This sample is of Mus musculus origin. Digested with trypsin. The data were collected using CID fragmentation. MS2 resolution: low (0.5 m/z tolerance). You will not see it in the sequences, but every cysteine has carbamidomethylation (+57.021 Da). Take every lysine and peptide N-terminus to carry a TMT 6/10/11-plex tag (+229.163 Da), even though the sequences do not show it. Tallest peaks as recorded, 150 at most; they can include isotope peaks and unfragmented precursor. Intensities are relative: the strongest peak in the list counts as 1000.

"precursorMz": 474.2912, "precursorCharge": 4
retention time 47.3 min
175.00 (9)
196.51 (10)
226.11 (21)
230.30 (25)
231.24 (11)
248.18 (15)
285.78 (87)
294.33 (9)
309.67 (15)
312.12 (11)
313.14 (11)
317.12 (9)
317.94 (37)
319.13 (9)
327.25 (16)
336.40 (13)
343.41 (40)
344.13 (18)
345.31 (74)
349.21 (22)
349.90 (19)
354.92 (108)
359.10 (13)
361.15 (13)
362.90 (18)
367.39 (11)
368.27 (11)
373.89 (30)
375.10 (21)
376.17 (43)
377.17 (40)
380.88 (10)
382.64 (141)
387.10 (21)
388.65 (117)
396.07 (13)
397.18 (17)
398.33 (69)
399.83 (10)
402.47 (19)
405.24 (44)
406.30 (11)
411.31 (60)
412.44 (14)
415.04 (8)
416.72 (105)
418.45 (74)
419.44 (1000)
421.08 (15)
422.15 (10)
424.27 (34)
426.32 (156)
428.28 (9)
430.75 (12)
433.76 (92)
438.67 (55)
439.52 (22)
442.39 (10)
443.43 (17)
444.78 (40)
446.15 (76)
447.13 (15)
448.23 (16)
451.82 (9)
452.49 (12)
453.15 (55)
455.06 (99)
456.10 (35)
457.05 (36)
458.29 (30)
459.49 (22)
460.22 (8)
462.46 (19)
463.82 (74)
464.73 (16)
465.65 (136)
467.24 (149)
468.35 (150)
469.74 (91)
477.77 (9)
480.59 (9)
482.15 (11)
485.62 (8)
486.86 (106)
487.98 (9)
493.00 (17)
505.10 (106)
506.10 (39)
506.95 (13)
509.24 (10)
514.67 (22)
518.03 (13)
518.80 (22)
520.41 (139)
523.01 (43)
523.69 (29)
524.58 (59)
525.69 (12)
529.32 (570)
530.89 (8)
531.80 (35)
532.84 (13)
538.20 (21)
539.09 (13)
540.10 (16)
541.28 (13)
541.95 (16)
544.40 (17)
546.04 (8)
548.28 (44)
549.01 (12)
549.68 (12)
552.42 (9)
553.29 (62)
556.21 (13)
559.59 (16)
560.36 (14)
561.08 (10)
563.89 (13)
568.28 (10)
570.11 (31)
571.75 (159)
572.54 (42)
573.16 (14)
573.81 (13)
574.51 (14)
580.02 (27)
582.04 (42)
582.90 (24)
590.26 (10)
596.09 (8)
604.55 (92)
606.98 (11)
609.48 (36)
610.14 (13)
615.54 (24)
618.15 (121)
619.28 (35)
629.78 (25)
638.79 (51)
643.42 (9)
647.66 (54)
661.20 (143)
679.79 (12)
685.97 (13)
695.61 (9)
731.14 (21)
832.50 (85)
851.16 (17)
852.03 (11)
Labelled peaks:
* 505.10 = y4
* 618.15 = y5
* 832.50 = y7
* 416.72 = y7 2+
* 529.32 = y9 2+
* 419.44 = b3 2+
* 388.65 = b6 3+
* 426.32 = b7 3+
* 520.41 = y9-H2O 2+
* 469.74 = precursor-H2O 4+
* 506.10 = y4 M+1
* 619.28 = y5 M+1
Leading candidate: KIHPQTIISGWR
ID confidence: 95%
Also possible: none in contention
Modified residues: only the fixed ones
Chemical formula: C82[13C]8H146N22[15N]2O20
Precursor error: +0.1 ppm
Explained intensity: 38%
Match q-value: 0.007
Protein match: T-complex protein 1 subunit beta (Cct2, P80314)
Location: 120-131
Protein's organism: Mus musculus
Stretches of unproven order: K1-H3, P4-Q5, S9-R12